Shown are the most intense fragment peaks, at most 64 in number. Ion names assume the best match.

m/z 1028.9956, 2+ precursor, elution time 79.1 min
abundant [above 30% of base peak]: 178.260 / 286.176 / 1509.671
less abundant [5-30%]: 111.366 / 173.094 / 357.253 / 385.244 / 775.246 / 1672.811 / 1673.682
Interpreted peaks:
1509.67,y13
173.09,b2
286.18,b3
385.24,b4
Matches:
1) TALVYPENYETASVNTER - weak
Neutral mass: 2055.977 Da

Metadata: Proteins were digested with trypsin. Fragmentation was done with HCD.